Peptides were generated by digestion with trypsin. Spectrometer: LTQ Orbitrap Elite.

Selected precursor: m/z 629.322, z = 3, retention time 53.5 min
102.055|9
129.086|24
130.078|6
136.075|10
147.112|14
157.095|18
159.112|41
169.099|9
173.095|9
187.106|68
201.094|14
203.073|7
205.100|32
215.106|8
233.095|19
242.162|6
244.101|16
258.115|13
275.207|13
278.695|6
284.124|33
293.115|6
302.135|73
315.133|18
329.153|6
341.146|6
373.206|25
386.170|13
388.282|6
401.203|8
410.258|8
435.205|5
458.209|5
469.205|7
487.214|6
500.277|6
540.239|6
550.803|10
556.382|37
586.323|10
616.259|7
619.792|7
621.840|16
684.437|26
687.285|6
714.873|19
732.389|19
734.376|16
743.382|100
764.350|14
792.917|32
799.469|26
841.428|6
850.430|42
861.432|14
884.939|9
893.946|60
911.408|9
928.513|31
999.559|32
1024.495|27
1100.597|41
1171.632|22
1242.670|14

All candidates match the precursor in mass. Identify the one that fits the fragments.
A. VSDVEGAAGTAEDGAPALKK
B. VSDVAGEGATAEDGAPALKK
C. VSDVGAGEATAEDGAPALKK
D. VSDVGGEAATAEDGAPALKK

VSDVGGEAATAEDGAPALKK (D). Count of matched b and y ions: 18 for A, 20 for B, 21 for C and 23 for D.

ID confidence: secure
Peak assignments: 147.112 y1, 275.207 y2, 556.382 y5, 278.695 y5^2, 684.437 y7, 799.469 y8, 928.513 y9, 999.559 y10, 500.277 y10^2, 1100.597 y11, 550.803 y11^2, 1171.632 y12, 586.323 y12^2, 1242.670 y13, 621.840 y13^2, 714.873 y15^2, 743.382 y16^2, 792.917 y17^2, 850.430 y18^2, 893.946 y19^2, 187.106 b2, 302.135 b3, 401.203 b4, 734.376 y16-H2O^2, 841.428 y18-H2O^2, 884.939 y19-H2O^2, 169.099 b2-H2O, 284.124 b3-H2O, 861.432 b19-H2O^2, 159.112 a2, 373.206 a4, 341.146 internal-DGAP, 102.055 E immonium